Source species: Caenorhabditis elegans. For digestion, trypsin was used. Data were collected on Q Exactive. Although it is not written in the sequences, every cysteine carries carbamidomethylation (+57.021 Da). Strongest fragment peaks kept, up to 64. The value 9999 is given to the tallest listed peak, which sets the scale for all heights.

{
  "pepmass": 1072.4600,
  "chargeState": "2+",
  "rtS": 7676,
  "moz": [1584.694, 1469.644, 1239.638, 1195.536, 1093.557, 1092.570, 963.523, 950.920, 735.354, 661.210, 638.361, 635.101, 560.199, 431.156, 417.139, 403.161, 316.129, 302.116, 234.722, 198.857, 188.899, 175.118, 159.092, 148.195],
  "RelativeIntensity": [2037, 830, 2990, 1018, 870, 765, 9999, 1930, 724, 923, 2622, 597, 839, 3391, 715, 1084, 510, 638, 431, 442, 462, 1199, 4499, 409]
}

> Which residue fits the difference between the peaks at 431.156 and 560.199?
The match is glutamate (E): gap 129.043, residue mass 129.043.

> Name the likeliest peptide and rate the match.
(+42.01)-SDWEDDDFEPEVSTFKR, confident, 99%

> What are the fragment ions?
y1 (175.118); y5 (638.361); y8 (963.523); y9 (1092.570); y10 (1239.638); y12++ (735.354); b3 (431.156); b4 (560.199); a3 (403.161); int WE (316.129); immonium W (159.092)

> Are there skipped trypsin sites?
Count: 1. Location: after K16.

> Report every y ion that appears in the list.
y1, y5, y8, y9, y10 and y12.

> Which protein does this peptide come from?
Eukaryotic translation initiation factor 3 30 kDa subunit (eif-3.j, Q9XWP7), residues 2 to 18.

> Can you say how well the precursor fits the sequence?
Theory gives m/z 1072.4582; the error is then +1.7 ppm.